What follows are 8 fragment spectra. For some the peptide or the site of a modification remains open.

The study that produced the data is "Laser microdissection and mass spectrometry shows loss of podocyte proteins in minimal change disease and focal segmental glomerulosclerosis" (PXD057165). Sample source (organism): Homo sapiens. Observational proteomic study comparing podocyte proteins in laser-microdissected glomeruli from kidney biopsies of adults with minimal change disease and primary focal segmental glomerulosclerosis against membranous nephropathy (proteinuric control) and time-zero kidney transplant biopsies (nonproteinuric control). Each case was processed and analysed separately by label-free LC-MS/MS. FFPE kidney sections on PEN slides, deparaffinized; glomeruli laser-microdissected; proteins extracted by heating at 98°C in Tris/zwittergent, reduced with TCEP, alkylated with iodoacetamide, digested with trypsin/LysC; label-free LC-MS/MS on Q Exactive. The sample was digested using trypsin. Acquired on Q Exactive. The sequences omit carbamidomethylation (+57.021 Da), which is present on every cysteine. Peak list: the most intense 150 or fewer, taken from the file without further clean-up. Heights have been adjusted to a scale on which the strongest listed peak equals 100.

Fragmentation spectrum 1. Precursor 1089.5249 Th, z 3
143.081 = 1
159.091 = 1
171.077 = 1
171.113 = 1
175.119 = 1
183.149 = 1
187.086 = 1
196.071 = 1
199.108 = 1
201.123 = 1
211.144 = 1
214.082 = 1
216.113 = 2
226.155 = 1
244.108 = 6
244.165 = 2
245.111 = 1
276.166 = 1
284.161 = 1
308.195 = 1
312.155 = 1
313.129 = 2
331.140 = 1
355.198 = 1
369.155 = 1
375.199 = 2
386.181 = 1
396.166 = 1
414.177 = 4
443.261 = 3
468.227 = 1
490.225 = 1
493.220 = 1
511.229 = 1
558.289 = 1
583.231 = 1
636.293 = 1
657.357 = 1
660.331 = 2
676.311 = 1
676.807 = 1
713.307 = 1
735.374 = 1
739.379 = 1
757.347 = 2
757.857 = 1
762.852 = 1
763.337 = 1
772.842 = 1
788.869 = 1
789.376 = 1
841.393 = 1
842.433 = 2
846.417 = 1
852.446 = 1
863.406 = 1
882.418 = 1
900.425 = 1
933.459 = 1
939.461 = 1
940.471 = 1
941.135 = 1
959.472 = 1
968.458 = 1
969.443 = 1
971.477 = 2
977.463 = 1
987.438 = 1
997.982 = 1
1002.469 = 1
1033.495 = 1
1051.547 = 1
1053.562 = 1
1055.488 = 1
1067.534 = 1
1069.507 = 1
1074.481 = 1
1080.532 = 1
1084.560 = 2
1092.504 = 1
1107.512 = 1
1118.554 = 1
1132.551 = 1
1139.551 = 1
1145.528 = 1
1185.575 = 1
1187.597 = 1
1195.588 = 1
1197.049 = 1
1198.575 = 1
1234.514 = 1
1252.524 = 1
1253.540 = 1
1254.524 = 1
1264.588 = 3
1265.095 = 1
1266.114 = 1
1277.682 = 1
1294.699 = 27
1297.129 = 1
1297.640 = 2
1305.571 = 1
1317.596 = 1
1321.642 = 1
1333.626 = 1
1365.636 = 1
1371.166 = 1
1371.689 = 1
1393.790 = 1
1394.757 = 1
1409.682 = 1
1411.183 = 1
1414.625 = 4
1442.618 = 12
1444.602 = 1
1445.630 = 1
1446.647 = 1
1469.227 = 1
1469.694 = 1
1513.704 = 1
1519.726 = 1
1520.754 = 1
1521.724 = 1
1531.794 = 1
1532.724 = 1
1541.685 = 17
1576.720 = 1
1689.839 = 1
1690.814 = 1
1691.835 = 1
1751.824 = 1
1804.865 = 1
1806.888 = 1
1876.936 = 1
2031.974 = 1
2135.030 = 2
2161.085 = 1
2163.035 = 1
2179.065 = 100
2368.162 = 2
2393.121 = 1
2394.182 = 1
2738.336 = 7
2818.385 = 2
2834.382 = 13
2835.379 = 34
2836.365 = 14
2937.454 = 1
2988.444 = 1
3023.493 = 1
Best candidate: GWSTPPICSFTK[Formyl]GECHVPILEANVDAQPK
Confidence: very low
Peak identities:
* 159.09 = imm. W
* 216.11 = a2+
* 226.16 = y2-H2O+
* 244.11 = b2+
* 244.17 = y2+
* 245.11 = b2+ 13C
* 308.20 = int. PPI
* 313.13 = b3-H2O+
* 331.14 = b3+
* 355.20 = y3-NH3+
* 414.18 = b4-H2O+
* 443.26 = y4+
* 468.23 = int. PPIC
* 511.23 = b5-H2O+
* 558.29 = y5+
* 657.36 = y6+
* 739.38 = b7+
* 842.43 = y8+
* 971.48 = y9+
* 1067.53 = y19++
* 1084.56 = y10+
* 1132.55 = y20-NH3++
* 1139.55 = b20-H2O++
* 1264.59 = y22++
* 1265.10 = y22++ 13C
* 1277.68 = y12-NH3+
* 1294.70 = y12+
* 1409.68 = y25-NH3++
* 1576.72 = b14+
* 1876.94 = y17+
* 2368.16 = y21+
* 2738.34 = y24+
* 2835.38 = y25+
* 2836.37 = y25+ 13C

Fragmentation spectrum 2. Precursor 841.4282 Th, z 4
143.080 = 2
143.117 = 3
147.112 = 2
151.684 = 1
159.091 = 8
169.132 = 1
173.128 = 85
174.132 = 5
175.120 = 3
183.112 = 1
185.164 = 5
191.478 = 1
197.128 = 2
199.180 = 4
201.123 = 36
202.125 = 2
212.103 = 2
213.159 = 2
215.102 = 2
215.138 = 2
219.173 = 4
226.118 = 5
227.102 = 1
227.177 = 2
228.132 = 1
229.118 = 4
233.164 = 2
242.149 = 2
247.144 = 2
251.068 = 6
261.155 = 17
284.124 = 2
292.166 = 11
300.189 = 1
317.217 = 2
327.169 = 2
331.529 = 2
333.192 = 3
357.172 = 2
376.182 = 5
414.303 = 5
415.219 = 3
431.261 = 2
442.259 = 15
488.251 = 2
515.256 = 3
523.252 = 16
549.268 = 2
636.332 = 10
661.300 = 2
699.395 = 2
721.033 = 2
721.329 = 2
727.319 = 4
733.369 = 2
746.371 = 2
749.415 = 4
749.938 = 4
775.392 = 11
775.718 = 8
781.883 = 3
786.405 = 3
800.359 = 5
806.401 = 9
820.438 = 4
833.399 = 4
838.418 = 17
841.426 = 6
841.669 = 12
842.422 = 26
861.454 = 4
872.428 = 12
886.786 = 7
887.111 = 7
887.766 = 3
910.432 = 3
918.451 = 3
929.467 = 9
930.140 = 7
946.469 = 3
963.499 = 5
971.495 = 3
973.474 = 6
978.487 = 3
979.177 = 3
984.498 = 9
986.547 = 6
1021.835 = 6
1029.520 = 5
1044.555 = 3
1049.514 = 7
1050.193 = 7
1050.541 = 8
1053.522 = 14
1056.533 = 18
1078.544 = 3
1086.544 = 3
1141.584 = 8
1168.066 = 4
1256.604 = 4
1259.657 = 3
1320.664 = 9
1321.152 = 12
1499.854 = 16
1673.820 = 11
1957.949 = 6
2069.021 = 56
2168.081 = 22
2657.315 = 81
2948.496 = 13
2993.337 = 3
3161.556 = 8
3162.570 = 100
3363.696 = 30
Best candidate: SIVDYKPNLDLLEQQHQLIQEALIFDNK + a calcium ion in place of two protons (+37.947 Da) (site open)
Confidence: low
Peak identities:
* 147.11 = y1+
* 173.13 = a2+
* 174.13 = a2+ 13C
* 183.11 = b2-H2O+
* 185.16 = int. IV-CO
* 199.18 = int. LL-CO
* 201.12 = b2+
* 202.13 = b2+ 13C
* 212.10 = int. PN
* 213.16 = int. IV
* 215.10 = int. VD
* 227.18 = int. LL
* 228.13 = int. NL
* 242.15 = int. QL
* 261.16 = y2+
* 292.17 = int. YK
* 300.19 = b3+
* 376.18 = y3+
* 415.22 = b4+
* 523.25 = y4+
* 636.33 = y5+
* 749.42 = y6+
* 786.41 = b7-NH3+
* 841.43 = precursor++++
* 841.67 = precursor++++ 13C
* 1021.84 = y25+++
* 1320.66 = y22-NH3++
* 2657.32 = y22+
* 2948.50 = y24+
* 3162.57 = y26+

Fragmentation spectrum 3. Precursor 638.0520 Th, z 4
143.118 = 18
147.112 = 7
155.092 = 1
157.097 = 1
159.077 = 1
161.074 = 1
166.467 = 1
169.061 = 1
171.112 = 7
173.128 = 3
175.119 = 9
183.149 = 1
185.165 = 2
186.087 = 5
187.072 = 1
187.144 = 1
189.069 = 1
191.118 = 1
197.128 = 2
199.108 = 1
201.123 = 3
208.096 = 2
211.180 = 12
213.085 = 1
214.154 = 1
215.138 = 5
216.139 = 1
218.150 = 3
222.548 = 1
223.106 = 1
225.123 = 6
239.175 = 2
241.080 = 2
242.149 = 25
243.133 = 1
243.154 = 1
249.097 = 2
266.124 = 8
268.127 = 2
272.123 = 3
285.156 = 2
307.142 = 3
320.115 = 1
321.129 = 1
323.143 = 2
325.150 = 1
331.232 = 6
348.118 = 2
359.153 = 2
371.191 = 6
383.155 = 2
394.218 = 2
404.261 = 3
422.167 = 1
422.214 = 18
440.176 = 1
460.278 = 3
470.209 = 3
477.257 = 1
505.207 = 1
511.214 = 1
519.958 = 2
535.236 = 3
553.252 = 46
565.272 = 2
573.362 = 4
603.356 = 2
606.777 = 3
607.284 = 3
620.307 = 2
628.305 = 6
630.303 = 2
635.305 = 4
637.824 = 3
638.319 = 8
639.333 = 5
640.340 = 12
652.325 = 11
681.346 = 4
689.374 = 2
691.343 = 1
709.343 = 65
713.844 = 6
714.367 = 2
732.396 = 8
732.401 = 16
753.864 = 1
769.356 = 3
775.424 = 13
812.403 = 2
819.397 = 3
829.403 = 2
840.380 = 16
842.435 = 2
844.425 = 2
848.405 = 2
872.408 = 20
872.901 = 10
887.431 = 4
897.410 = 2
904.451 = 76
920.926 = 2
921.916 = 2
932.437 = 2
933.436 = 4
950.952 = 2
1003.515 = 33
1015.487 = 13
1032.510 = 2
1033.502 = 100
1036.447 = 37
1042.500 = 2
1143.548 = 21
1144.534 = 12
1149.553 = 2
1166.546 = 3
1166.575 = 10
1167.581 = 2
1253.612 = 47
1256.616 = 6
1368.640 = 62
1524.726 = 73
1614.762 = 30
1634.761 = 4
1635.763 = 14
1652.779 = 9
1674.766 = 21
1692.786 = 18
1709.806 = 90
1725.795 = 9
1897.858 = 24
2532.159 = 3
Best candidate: HQGVMVGMGQK[Acetyl]DSYVGDEAQSKR
Confidence: low
Not ruled out: HQGVMVGMGQKDSYVGDEAQSK[Acetyl]R (very low)
These differ only in where the modification sits.
Peak identities, taking the likeliest candidate:
* 143.12 = imm. K(ac)
* 175.12 = y1+
* 249.10 = b2-NH3+
* 266.12 = b2+
* 268.13 = b5-H2O++
* 272.12 = int. VGD
* 285.16 = int. QGV
* 323.14 = b3+
* 394.22 = a4+
* 422.21 = b4+
* 535.24 = b5-H2O+
* 553.25 = b5+
* 620.31 = y11++
* 635.31 = b6-NH3+
* 652.33 = b6+
* 681.35 = a7+
* 691.34 = b7-H2O+
* 709.34 = b7+
* 753.86 = y13-H2O++
* 840.38 = b8+
* 872.41 = y8-H2O+
* 897.41 = b9+
* 920.93 = y16++
* 1524.73 = y13+
* 1634.76 = y14-H2O+
* 1635.76 = y14-NH3+
* 1652.78 = y14+
* 1692.79 = y15-NH3+
* 1709.81 = y15+
* 1897.86 = y17+

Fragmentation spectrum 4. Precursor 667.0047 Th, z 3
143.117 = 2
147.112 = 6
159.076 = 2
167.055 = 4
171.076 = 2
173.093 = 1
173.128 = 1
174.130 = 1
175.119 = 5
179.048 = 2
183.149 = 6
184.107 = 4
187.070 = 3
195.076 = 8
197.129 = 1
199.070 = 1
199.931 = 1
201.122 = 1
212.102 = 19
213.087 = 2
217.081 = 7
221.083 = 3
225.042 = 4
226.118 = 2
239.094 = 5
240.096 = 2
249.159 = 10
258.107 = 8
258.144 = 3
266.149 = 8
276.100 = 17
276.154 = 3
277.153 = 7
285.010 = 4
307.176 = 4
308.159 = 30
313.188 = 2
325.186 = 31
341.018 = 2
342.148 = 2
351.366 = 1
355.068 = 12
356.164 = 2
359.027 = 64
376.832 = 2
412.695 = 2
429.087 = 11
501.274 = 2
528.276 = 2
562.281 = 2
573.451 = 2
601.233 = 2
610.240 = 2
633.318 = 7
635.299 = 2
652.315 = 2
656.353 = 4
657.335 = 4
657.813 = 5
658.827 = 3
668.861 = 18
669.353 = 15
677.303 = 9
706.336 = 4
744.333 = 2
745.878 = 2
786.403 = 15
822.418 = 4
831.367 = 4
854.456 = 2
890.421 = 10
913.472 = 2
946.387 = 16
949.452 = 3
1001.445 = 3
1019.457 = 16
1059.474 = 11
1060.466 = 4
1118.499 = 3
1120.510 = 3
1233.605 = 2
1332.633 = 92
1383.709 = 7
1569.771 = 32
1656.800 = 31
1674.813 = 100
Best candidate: NPLPSKETIEQEK[Methyl]QAGES
Confidence: very low
Peak identities:
* 184.11 = a2+
* 195.08 = b2-NH3+
* 212.10 = b2+
* 217.08 = y2-H2O+
* 240.10 = int. AGE-H2O
* 258.11 = int. AGE
* 307.18 = b3-H2O+
* 308.16 = b3-NH3+
* 313.19 = int. PSK
* 325.19 = b3+
* 528.28 = int. QEK[Methyl]Q
* 633.32 = y6+
* 745.88 = y13++
* 854.46 = b15++
* 890.42 = y8+
* 1001.45 = y9-H2O+
* 1019.46 = y9+
* 1233.61 = y11+
* 1656.80 = y15-H2O+
* 1674.81 = y15+

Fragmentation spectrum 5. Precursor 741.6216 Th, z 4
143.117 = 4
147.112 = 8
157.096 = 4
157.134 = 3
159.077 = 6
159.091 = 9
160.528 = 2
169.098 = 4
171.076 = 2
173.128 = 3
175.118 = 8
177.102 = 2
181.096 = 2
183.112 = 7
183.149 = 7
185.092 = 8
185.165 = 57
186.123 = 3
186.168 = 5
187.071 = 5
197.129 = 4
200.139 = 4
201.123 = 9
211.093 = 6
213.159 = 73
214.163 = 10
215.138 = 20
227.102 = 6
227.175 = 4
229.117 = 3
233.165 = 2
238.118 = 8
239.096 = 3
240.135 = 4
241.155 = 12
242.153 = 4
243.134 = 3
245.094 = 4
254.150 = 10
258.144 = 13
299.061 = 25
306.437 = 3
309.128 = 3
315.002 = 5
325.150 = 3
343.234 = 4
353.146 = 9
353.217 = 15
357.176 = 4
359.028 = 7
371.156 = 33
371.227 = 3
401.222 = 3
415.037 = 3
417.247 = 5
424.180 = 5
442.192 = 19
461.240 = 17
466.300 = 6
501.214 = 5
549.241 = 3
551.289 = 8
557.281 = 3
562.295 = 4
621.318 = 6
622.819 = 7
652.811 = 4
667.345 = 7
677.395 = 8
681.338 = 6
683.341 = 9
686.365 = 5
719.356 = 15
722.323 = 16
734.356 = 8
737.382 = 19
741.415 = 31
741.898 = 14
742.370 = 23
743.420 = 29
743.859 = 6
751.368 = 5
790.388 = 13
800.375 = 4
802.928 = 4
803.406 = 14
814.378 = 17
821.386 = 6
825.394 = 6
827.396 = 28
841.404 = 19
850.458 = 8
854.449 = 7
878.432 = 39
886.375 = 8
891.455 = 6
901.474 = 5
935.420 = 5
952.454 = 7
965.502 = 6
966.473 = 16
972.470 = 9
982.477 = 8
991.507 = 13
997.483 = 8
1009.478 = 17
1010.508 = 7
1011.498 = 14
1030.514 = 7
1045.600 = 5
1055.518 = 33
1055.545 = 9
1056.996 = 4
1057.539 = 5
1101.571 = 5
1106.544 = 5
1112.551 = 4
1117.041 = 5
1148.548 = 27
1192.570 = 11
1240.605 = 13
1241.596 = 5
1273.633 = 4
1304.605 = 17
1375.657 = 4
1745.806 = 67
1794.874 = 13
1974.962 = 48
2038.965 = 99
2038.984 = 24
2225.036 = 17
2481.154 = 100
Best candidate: VIISAPSADAPM[Oxidation]FVMGVNHEK[Methyl]YDNSLK
Confidence: very low
Not ruled out: VIISAPSADAPM[Oxidation]FVMGVNHE[Methyl]KYDNSLK (very low)
These differ only in where the modification sits.
Peak identities, taking the likeliest candidate:
* 147.11 = y1+
* 185.17 = a2+
* 186.17 = a2+ 13C
* 213.16 = b2+
* 214.16 = b2+ 13C
* 371.16 = int. PSAD
* 442.19 = int. PSADA
* 466.30 = b5-H2O+
* 722.32 = y6-NH3+
* 827.40 = y22+++
* 854.45 = b9+
* 1010.51 = y8+
* 1055.52 = y18++
* 1148.55 = y20++
* 1240.61 = y22++
* 1794.87 = y15+
* 1974.96 = y17-CH4SO+
* 2038.97 = y17+
* 2225.04 = y19+

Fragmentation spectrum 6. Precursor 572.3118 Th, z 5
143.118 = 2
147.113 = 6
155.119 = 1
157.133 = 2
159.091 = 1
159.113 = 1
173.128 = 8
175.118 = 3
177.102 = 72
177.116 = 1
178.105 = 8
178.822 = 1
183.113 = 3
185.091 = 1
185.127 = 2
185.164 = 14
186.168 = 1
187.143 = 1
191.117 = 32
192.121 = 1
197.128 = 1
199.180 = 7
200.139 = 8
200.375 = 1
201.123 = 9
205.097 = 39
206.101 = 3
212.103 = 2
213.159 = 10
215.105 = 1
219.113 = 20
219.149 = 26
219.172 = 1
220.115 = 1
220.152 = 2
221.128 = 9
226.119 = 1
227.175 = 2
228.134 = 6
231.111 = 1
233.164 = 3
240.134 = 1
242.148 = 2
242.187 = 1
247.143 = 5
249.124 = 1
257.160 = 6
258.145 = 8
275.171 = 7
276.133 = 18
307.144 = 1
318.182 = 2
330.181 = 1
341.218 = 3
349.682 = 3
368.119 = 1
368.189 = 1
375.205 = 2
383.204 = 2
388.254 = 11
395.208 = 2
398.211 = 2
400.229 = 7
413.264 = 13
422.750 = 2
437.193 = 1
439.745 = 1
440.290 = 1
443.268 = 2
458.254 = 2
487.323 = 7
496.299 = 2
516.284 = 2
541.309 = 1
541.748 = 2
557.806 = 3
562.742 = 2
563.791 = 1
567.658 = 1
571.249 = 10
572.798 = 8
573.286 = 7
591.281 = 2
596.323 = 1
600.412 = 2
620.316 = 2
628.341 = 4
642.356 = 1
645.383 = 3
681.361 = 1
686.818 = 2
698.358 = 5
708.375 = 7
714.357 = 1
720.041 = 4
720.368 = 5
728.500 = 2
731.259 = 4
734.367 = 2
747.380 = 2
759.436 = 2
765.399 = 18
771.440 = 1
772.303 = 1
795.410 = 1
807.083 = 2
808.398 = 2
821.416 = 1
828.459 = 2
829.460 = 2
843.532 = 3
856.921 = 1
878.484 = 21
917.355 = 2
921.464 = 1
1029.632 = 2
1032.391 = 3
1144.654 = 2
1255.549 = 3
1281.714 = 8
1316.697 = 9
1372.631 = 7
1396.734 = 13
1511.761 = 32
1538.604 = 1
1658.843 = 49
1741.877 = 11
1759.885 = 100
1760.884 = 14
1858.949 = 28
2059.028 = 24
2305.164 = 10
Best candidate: unknown

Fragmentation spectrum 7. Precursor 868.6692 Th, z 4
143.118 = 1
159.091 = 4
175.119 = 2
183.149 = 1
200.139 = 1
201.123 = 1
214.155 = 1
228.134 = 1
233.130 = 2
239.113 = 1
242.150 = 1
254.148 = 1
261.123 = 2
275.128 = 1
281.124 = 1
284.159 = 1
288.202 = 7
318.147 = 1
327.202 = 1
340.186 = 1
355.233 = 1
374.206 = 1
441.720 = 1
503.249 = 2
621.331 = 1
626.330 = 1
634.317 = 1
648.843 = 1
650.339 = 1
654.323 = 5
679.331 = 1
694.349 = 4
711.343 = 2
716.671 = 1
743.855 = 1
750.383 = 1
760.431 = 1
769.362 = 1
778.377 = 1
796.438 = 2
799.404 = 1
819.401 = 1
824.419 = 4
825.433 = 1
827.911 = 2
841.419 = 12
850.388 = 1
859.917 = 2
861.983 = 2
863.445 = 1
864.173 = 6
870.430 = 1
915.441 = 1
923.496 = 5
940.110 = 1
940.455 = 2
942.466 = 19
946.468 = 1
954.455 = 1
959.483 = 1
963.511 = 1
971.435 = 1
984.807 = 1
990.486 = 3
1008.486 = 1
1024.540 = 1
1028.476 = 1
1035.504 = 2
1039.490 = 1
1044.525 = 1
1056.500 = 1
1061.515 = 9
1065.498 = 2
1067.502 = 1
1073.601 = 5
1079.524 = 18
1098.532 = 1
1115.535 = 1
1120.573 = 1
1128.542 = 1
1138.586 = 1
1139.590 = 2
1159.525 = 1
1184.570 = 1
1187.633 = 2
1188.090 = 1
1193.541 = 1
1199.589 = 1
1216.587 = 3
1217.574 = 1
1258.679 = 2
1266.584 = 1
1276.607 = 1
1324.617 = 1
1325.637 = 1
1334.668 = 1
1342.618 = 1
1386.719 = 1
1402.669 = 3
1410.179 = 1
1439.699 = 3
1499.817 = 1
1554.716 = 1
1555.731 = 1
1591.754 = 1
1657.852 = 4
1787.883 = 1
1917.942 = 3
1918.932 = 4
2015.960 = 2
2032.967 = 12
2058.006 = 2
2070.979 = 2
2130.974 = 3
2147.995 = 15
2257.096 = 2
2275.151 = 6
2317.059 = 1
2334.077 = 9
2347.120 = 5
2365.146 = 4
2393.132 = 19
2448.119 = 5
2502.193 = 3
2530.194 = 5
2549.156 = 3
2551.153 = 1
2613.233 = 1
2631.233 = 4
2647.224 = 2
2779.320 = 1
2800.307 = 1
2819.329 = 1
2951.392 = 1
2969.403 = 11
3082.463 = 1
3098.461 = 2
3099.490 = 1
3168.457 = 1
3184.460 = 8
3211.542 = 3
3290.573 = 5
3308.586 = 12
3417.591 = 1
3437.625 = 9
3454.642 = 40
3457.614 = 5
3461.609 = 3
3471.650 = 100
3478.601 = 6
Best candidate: YPIE[Methyl]HGIVTNWDDMEK[Methyl]IWHHTFYNELR
Confidence: low
Peak identities:
* 159.09 = imm. W
* 175.12 = y1+
* 201.12 = int. VT
* 233.13 = a2+
* 239.11 = int. HT
* 261.12 = b2+
* 281.12 = int. E[Methyl]H
* 288.20 = y2+
* 374.21 = b3+
* 626.33 = a5+
* 654.32 = b5+
* 694.35 = y5+
* 711.34 = b6+
* 716.67 = y16+++
* 841.42 = y6+
* 850.39 = y19+++
* 864.17 = precursor-H2O++++
* 923.50 = b8+
* 940.11 = y22+++
* 942.47 = y7+
* 1024.54 = b9+
* 1035.50 = b17++
* 1061.52 = y8-H2O+
* 1065.50 = y16-H2O++
* 1079.52 = y8+
* 1120.57 = b10-H2O+
* 1128.54 = b18++
* 1138.59 = b10+
* 1216.59 = y9+
* 1324.62 = y20++
* 1402.67 = y10+
* 1439.70 = b12+
* 1554.72 = b13+
* 1555.73 = b13+ 13C
* 1657.85 = y12+
* 1917.94 = y14+
* 1918.93 = y14+ 13C
* 2032.97 = y15+
* 2130.97 = y16-NH3+
* 2148.00 = y16+
* 2317.06 = y17-NH3+
* 2334.08 = y17+
* 2365.15 = a19+
* 2393.13 = b19+
* 2448.12 = y18+
* 2502.19 = a20+
* 2530.19 = b20+
* 2549.16 = y19+
* 2613.23 = b21-H2O+
* 2631.23 = b21+
* 2800.31 = y22-H2O+
* 3098.46 = y24+
* 3184.46 = b25+
* 3211.54 = y25+
* 3290.57 = y26-H2O+
* 3308.59 = y26+
* 3471.65 = precursor+

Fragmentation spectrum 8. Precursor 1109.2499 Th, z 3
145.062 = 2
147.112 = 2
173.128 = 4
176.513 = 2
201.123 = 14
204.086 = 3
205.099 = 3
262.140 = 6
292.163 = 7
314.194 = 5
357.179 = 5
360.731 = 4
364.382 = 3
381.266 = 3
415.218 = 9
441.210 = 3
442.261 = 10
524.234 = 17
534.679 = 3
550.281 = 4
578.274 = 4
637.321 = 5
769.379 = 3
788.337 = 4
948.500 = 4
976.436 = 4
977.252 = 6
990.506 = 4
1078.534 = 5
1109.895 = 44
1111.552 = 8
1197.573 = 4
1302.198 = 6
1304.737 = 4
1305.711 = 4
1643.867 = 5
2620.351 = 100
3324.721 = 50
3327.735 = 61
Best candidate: SIVDYKPNLDLLEQQHQLIQEALIFDN[Deamidated]K
Confidence: fairly high
Peak identities:
* 147.11 = y1+
* 173.13 = a2+
* 201.12 = b2+
* 262.14 = y2+
* 292.16 = int. YK
* 415.22 = b4+
* 524.23 = y4+
* 637.32 = y5+
* 1078.53 = y9+
* 2620.35 = y22+